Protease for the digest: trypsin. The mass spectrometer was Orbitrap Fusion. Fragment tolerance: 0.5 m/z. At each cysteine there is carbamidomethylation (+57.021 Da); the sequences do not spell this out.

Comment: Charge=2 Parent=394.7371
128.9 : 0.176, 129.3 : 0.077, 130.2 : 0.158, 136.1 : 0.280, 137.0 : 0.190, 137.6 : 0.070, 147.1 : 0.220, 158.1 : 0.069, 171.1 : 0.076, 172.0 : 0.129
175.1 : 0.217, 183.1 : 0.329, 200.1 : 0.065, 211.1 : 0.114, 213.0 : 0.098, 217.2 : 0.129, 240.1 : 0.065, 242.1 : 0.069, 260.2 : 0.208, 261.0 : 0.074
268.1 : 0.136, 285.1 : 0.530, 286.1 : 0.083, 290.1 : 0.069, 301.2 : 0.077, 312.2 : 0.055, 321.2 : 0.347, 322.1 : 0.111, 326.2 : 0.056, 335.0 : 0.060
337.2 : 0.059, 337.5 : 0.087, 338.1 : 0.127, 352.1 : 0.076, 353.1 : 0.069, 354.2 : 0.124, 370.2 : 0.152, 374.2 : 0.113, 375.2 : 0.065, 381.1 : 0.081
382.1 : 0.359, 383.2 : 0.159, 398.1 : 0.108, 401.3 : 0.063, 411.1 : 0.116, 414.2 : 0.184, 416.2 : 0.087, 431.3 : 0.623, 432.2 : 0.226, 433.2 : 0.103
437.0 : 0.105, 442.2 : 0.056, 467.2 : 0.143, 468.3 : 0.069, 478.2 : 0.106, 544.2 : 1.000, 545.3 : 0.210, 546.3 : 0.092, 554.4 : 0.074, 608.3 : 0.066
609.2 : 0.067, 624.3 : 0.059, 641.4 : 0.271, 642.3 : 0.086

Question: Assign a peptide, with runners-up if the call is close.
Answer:
- FPLGNIK (99%)

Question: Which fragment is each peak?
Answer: [(147.1, "y(1)"), (260.2, "y(2)"), (374.2, "y(3)"), (431.3, "y(4)"), (544.2, "y(5)"), (641.4, "y(6)"), (321.2, "y(6)(2+)"), (242.1, "y(2)-H2O"), (414.2, "y(4)-NH3"), (217.2, "a(2)"), (432.2, "y(4) iso1"), (545.3, "y(5) iso1")]